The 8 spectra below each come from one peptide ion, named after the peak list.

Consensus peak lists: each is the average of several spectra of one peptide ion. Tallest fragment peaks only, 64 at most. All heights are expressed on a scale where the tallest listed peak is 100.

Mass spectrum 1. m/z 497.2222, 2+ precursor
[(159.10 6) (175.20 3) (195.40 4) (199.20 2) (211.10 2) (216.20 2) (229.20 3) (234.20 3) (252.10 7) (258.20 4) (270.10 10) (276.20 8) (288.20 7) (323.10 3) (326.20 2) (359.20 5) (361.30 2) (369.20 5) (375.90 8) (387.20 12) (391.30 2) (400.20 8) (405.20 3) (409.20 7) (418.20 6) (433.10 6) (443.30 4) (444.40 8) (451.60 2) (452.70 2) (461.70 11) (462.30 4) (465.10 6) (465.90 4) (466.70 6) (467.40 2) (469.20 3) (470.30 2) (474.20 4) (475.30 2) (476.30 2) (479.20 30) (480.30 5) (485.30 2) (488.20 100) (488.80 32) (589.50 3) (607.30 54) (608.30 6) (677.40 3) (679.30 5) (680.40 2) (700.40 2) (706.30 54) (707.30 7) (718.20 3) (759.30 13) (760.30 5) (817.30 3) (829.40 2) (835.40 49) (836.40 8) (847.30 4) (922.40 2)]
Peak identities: 276.20 y2 +EK, 405.20 y3 +E, 607.30 y5 +DS, 706.30 y6 +V, 835.40 y7 +E, 418.20 y7²⁺, 922.40 y8 +S, 461.70 y8²⁺, 159.10 b2 +AS, 288.20 b3 +E, 387.20 b4 +V, 847.30 b8, 258.20 y2-H2O, 817.30 y7-H2O, 270.10 b3-H2O, 369.20 b4-H2O, 700.40 b7-H2O, 829.40 b8-H2O, 359.20 a4, 488.20 precursor-H2O²⁺, 608.30 y5 13C, 707.30 y6 13C, 836.40 y7 13C
First choice: ASEVDSEEK
Est. probability: 0.99
Monoisotopic mass: 992.4298 Da; Matched intensity: 63%; From protein: Single-stranded TG1-3 DNA-binding protein (tcg1, Q9HEQ9)

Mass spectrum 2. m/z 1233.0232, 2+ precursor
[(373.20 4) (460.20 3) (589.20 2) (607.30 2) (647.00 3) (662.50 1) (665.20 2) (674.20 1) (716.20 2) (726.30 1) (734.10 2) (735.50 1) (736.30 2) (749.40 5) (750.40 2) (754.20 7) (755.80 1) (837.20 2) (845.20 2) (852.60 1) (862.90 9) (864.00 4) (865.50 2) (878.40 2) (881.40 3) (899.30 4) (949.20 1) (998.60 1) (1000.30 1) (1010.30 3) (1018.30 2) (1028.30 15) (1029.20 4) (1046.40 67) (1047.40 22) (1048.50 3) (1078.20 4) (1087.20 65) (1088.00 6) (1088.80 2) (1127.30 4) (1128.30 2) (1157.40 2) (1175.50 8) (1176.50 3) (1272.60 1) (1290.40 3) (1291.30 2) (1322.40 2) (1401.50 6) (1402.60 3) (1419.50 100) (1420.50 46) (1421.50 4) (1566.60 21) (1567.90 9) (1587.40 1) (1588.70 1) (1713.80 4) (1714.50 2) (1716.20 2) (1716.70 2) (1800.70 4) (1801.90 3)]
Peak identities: 460.20 y3 +WVR, 749.40 y6 +SSD, 878.40 y7 +E, 1175.50 y10 +EPA, 1322.40 y11 +F, 1566.60 y13 +FP, 1713.80 y14 +F, 1800.70 y15 +S, 1087.20 y18²⁺ +PC[Carbamidomethyl]D, 899.30 b7, 1290.40 b10 +FPF, 1716.70 b14, 647.00 b5-H2O, 734.10 b6-H2O, 881.40 b7-H2O, 1028.30 b8-H2O, 1018.30 a8, 1046.40 y9 or b8, 1419.50 y12 or b11, 750.40 y6 13C, 1029.20 b8-H2O 13C, 1176.50 y10 13C, 1291.30 b10 13C
First choice: EYPC[Carbamidomethyl]DSFFPFEPAESSDWVR
Est. probability: 0.99
Monoisotopic mass: 2464.0318 Da; Matched intensity: 65%; From protein: Dihydrofolate reductase (dfr1, P36591)

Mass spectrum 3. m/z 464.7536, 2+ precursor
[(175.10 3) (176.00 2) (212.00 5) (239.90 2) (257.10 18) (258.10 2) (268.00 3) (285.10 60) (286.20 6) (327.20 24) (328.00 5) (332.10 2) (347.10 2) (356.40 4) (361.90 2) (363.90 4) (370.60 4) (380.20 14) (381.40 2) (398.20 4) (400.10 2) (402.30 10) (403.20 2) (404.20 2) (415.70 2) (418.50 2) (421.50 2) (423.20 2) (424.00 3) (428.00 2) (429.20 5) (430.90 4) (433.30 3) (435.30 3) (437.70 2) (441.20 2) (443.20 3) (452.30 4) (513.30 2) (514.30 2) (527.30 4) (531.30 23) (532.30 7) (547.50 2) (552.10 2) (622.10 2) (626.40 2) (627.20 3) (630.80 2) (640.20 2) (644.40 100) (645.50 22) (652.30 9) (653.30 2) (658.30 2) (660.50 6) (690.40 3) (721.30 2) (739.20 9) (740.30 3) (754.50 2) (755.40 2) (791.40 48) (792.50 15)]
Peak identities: 175.10 y1 +R, 402.30 y3 +LN, 531.30 y4 +E, 644.40 y5 +I, 791.40 y6 +F, 285.10 b2 +HF, 398.20 b3 +I, 527.30 b4 +E, 754.50 b6 +LN, 380.20 b3-H2O, 257.10 a2, 381.40 b3-H2O 13C, 403.20 y3 13C, 532.30 y4 13C, 645.50 y5 13C, 792.50 y6 13C
First choice: HFIELNR
Est. probability: 0.99
Monoisotopic mass: 927.4926 Da; Matched intensity: 67%; From protein: U1 snRNP-associated protein usp106 (usp106, Q9USM4)

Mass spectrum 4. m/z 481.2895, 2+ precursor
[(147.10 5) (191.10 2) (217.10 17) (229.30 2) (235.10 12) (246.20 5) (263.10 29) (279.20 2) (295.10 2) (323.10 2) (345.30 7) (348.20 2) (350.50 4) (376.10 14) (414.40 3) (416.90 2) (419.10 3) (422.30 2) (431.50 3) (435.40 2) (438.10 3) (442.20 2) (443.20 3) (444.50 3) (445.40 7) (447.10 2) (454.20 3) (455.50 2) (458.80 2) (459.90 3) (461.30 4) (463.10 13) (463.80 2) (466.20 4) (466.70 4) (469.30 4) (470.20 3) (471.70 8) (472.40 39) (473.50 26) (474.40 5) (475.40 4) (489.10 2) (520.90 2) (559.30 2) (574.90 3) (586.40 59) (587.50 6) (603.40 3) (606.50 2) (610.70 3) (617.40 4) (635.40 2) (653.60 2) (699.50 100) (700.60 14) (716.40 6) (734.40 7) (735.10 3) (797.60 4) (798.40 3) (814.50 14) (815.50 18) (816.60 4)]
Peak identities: 147.10 y1 +K, 246.20 y2 +V, 345.30 y3 +V, 586.40 y5 +LQ, 699.50 y6 +I, 814.50 y7 +D, 263.10 b2 +FD, 376.10 b3 +I, 617.40 b5 +LQ, 716.40 b6 +V, 815.50 b7 +V, 235.10 a2, 348.20 a3, 461.30 a4, 472.40 precursor-H2O²⁺, 587.50 y5 13C, 700.60 y6 13C, 816.60 b7 13C
First choice: FDILQVVK
Est. probability: 0.99
Monoisotopic mass: 960.5644 Da; Matched intensity: 65%; From protein: DNA replication licensing factor mcm2 (mcm2, P40377)

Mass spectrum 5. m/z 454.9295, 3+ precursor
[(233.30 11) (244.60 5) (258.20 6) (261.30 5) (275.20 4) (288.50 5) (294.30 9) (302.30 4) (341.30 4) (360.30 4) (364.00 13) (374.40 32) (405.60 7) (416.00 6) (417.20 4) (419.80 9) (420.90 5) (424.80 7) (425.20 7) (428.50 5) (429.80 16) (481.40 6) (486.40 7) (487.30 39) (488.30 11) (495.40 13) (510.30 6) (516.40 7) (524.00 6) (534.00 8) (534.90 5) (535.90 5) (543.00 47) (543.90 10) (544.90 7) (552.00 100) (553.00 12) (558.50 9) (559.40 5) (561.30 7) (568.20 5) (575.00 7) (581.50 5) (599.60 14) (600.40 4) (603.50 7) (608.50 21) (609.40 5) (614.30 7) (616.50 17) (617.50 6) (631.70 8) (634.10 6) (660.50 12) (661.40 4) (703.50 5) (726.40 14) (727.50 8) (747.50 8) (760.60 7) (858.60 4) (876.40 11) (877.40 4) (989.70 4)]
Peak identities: 275.20 y2 +QK, 487.30 y4 +LV, 616.50 y5 +E, 703.50 y6 +S, 760.60 y7 +G, 552.00 y10²⁺ +RVS, 608.50 y11²⁺ +I, 261.30 b2 +FI, 516.40 b4 +RV, 603.50 b5 +S, 660.50 b6 +G, 747.50 b7 +S, 876.40 b8 +E, 989.70 b9 +L, 495.40 b9²⁺, 543.00 y10-H2O²⁺, 429.80 b8-H2O²⁺, 233.30 a2, 374.40 y3 or b7²⁺, 599.60 y11-H2O²⁺ or y5-NH3, 488.30 y4 13C, 617.50 y5 13C, 661.40 b6 13C, 877.40 b8 13C
First choice: FIRVSGSELVQK
Est. probability: 0.99
Monoisotopic mass: 1361.7667 Da; Matched intensity: 61%; From protein: 26S proteasome regulatory subunit 8 homolog (let1, P41836)

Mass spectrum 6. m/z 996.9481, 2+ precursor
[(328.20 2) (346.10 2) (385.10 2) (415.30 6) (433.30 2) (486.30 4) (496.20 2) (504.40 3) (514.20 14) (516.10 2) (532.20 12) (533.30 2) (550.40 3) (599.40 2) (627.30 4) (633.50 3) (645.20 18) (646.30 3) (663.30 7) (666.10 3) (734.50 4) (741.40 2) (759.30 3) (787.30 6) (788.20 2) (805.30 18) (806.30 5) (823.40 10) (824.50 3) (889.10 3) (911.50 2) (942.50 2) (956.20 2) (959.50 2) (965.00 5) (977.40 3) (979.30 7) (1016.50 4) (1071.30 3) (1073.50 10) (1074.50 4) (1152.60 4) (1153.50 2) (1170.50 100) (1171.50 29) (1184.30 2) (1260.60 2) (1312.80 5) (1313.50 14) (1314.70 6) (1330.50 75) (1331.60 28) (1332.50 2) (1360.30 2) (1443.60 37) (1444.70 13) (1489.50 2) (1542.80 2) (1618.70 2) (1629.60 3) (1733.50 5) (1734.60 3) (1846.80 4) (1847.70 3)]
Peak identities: 504.40 y4, 633.50 y5 +E, 734.50 y6 +T, 1016.50 y9 +PNA, 1073.50 y10 +G, 1170.50 y11 +P, 1330.50 y12 +C[Carbamidomethyl], 1443.60 y13 +I, 1629.60 y15 +SV, 889.10 y16²⁺ +M[Oxidation], 550.40 b5, 663.30 b6 +I, 823.40 b7 +C[Carbamidomethyl], 977.40 b9 +PG, 1489.50 b14, 1618.70 b15 +E, 1733.50 b16 +D, 486.30 y4-H2O, 787.30 y7-H2O, 1152.60 y11-H2O, 1313.50 y12-NH3, 346.10 b3-H2O, 532.20 b5-H2O, 645.20 b6-H2O, 959.50 b9-H2O, 805.30 y7 or b7-H2O, 533.30 b5-H2O 13C, 646.30 b6-H2O 13C, 788.20 y7-H2O 13C, 824.50 b7 13C, 1314.70 y12-NH3 13C, 1331.60 y12 13C, 1444.70 y13 13C, 1734.60 b16 13C
First choice: ESM[Oxidation]SVIC[Carbamidomethyl]PGPNATEEDIK
Est. probability: 0.99
Monoisotopic mass: 1991.8816 Da; Matched intensity: 77%; From protein: Pyrroline-5-carboxylate reductase (pro3, Q9P7Y7)

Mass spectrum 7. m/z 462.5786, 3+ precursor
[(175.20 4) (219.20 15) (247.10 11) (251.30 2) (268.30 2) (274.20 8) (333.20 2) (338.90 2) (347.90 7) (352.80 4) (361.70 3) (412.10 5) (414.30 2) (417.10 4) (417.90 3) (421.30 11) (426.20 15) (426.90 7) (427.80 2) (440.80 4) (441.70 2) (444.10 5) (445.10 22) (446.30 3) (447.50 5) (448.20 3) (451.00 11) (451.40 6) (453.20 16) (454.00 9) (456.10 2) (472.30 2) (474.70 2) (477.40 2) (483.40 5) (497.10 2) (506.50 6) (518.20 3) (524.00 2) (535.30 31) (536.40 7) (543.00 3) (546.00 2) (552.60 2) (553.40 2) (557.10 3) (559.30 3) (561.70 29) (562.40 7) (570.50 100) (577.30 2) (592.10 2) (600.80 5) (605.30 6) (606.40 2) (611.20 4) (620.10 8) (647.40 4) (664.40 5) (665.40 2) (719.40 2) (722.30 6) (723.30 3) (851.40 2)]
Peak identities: 175.20 y1 +R, 274.20 y2 +V, 421.30 y3 +F, 535.30 y4 +N, 664.40 y5 +E, 414.30 y6²⁺ +Y, 570.50 y9²⁺ +KPS, 620.10 y10²⁺ +V, 247.10 b2 +FV, 472.30 b4 +KP, 559.30 b5 +S, 722.30 b6 +Y, 361.70 b6²⁺, 851.40 b7 +E, 426.20 b7²⁺, 219.20 a2, 561.70 y9-NH3²⁺ or y9-H2O²⁺, 536.40 y4 13C, 665.40 y5 13C, 723.30 b6 13C
First choice: FVKPSYENFVR
Est. probability: 0.99
Monoisotopic mass: 1384.7139 Da; Matched intensity: 58%; From protein: Uridine kinase (urk1, O74427)

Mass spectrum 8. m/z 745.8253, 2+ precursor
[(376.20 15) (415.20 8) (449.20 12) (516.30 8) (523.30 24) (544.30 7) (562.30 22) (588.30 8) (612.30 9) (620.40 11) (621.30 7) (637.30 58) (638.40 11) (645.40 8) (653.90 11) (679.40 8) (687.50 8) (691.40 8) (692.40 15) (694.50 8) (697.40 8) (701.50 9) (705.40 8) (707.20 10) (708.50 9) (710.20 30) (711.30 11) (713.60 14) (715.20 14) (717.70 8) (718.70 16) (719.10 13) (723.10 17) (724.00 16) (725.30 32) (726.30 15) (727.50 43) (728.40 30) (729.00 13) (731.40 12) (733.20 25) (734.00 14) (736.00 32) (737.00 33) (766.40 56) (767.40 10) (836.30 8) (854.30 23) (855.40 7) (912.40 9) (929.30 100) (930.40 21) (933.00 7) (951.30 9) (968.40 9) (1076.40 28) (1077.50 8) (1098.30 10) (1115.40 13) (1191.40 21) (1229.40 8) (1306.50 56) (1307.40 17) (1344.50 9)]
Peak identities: 376.20 y3 +NDK, 523.30 y4 +F, 637.30 y5 +N, 766.40 y6 +E, 929.30 y7 +Y, 1076.40 y8 +F, 1191.40 y9 +D, 1306.50 y10 +D, 653.90 y10²⁺, 710.20 y11²⁺ +I, 415.20 b4, 562.30 b5 +F, 725.30 b6 +Y, 854.30 b7 +E, 968.40 b8 +N, 1115.40 b9 +F, 1229.40 b10 +N, 1344.50 b11 +D, 912.40 y7-NH3, 544.30 b5-H2O, 707.20 b6-H2O, 836.30 b7-H2O, 951.30 b8-NH3, 697.40 a6, 737.00 precursor-H2O²⁺, 638.40 y5 13C, 726.30 b6 13C, 767.40 y6 13C, 855.40 b7 13C, 930.40 y7 13C, 1077.50 y8 13C, 1307.40 y10 13C
First choice: AIDDFYENFNDK
Est. probability: 0.99
Monoisotopic mass: 1489.6361 Da; Matched intensity: 62%; From protein: Clathrin light chain (clc1, Q9USP6)

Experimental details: Derived from Schizosaccharomyces pombe. Spectra were acquired by CID fragmentation. Fragments were measured at unit resolution, so match them within 0.5 m/z.